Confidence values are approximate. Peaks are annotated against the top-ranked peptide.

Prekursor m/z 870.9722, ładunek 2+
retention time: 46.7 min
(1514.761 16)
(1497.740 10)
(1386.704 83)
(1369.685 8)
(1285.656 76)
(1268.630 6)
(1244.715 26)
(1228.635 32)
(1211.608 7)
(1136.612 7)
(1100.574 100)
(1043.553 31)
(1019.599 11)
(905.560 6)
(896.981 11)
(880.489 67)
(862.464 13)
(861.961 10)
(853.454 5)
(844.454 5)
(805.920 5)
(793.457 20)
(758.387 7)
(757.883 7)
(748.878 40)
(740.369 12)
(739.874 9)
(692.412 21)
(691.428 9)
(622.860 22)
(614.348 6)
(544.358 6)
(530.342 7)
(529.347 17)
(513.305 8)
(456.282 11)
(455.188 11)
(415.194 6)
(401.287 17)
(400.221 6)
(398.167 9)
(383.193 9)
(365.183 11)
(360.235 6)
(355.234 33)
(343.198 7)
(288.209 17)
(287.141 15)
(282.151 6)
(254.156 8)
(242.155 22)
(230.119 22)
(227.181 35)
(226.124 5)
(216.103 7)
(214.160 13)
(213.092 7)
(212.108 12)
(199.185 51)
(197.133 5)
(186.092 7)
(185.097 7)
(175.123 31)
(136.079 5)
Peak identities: LQT internal = 343.198, b3+ = 355.234, LQTG internal = 400.221, y3+ = 401.287, QTGQ internal = 415.194, b4+ = 456.282, b5+ = 513.305, y4+ = 529.347, y4+ isotope = 530.342, y5+ = 692.412, y13-H2O++ = 748.878, y13++ = 757.883, y13++ isotope = 758.387, y6+ = 793.457, y14-NH3++ = 805.920, precursor-H2O++ = 861.961, precursor-H2O++ isotope = 862.464, y7+ = 880.489, y8+ = 1043.553, y9+ = 1100.574, y10-NH3+ = 1211.608, y10+ = 1228.635, y11-NH3+ = 1268.630, y11+ = 1285.656, y12-NH3+ = 1369.685, y12+ = 1386.704, y13-NH3+ = 1497.740, y13+ = 1514.761
ID: LLQTGQGYSTYQLLR
Reliability: secure
Chemical formula: C78H125N21O24
Backbone bonds with an ion: 11 of 14
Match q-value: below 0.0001
Source protein: Poly(A) polymerase I (pcnB, A0A6L9JUY3)
Protein positions: 310-324
Measured neutral mass: 1739.930 Da

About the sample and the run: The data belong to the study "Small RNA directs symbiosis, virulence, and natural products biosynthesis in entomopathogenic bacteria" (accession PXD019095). Taxonomy: Photorhabdus laumondii. The digesting enzyme was trypsin. Instrument | Q Exactive.